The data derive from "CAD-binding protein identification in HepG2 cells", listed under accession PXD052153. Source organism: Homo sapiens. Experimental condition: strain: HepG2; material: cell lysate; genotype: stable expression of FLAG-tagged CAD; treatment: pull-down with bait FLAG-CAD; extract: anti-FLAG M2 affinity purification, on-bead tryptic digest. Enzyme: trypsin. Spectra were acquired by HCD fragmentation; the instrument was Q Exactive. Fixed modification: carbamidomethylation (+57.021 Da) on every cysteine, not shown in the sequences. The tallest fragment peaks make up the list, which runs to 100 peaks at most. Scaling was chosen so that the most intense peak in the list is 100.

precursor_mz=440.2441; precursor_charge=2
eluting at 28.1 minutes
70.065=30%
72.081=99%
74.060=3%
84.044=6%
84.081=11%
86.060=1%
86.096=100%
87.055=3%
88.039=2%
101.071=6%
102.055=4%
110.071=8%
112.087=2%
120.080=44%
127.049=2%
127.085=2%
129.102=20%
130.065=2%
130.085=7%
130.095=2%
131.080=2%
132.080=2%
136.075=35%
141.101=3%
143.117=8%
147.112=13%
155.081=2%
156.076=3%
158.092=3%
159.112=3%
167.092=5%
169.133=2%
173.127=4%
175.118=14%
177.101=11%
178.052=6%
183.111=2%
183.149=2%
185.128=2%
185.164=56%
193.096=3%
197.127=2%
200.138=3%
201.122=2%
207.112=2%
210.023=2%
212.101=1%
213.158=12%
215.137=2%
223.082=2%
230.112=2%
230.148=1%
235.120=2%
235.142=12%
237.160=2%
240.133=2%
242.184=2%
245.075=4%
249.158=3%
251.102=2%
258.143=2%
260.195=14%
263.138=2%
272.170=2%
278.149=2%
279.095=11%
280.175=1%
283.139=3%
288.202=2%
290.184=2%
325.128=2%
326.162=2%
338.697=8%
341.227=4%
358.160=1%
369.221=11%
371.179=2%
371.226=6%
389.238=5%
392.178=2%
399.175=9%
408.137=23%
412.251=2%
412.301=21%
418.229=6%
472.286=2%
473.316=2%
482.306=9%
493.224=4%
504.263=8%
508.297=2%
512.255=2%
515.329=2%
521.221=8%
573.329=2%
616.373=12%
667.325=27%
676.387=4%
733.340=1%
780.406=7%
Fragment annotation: 147.11 = y1 +K; 260.20 = y2 +I; 389.24 = y3 +E; 504.26 = y4 +D; 667.33 = y5 +Y; 780.41 = y6 +L; 213.16 = b2 +VL; 129.10 = y1-H2O; 130.09 = y1-NH3; 242.18 = y2-H2O; 371.23 = y3-H2O; 185.16 = a2; 245.08 = DE internal; 251.10 = YD-CO internal; 279.10 = YD internal; 358.16 = DEI internal; 392.18 = LYD internal; 408.14 = YDE internal; 521.22 = LYDE internal; 72.08 = imm(V); 84.04 = imm(E-H2O); 84.08 = imm(K-NH3); 86.10 = imm(L/I); 88.04 = imm(D); 102.06 = imm(E); 136.08 = imm(Y)
Peptide matches:
1. VLYDEIK 0.80
2. VLYDELK 0.10
Leucine and isoleucine cannot be told apart here.